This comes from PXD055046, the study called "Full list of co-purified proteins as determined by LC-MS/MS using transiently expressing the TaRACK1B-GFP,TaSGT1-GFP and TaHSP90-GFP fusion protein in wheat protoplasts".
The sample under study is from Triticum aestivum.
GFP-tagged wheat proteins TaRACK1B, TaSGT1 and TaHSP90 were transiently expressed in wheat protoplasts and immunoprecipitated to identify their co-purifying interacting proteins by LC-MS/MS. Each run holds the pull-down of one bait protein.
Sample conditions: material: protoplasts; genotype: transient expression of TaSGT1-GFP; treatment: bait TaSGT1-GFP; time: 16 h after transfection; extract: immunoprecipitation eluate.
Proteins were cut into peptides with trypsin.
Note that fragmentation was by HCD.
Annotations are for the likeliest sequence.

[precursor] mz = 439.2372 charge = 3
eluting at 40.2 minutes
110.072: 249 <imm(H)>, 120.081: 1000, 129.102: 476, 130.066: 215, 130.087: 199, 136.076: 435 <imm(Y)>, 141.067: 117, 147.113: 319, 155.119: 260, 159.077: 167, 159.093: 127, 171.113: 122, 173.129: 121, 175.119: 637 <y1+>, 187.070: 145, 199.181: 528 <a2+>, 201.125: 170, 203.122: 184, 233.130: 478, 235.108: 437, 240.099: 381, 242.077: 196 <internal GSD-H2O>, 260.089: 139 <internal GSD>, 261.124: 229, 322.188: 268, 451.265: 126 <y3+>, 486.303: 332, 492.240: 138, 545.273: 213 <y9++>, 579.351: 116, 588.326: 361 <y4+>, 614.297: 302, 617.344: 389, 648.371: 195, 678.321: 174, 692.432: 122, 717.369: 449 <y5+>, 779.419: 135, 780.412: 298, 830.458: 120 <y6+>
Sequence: LIGSDLEHYIR (prob. 50%) / LIGSDIEHYIR (prob. 50%)
The I/L forms fit the peaks equally well.